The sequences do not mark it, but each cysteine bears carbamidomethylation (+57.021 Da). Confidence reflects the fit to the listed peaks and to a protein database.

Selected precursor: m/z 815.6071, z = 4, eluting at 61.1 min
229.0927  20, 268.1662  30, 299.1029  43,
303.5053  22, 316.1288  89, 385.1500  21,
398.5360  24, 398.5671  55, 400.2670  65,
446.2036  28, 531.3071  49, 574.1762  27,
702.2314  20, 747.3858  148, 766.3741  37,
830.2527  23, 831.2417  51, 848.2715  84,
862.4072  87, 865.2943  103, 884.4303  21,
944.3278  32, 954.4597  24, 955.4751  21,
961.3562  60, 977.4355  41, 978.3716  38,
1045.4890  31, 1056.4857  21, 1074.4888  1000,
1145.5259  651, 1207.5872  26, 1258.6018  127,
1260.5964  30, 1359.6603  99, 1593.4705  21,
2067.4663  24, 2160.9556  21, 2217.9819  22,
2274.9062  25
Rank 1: NNDDDQYIWESSAGGTFTIAPDDSEMPKR (prob. 99%)
Modifications: none
Formula: C138H203N37O53S
Precursor error: -1.7 ppm
Share of listed intensity explained: 81%
Backbone bonds with an ion: 14 of 28
Protein match: Putative heat shock protein (A0A3Q0KHG3)
Position in protein: 148-176
Protein's organism: Schistosoma mansoni
Measured neutral mass: 3258.399 Da
Order taken from the database: W9-F17, S24-E25, P27-R29
Assignments: 1074.4888 -> y9, 1145.5259 -> y10, 747.3858 -> y6, 1258.6018 -> y11, 865.2943 -> b7, 1359.6603 -> y12, 316.1288 -> a3, 862.4072 -> y7, 848.2715 -> b7-NH3, 400.2670 -> y3, 961.3562 -> b8-NH3, 531.3071 -> y4, 977.4355 -> y8, 978.3716 -> b8, 574.1762 -> b5, 1056.4857 -> y9-H2O, 229.0927 -> b2, 702.2314 -> b6

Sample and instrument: Source species: Schistosoma mansoni. Sample details: material: esophageal fragment; time: adult, 45 days after mouse infection. Digestion enzyme: trypsin.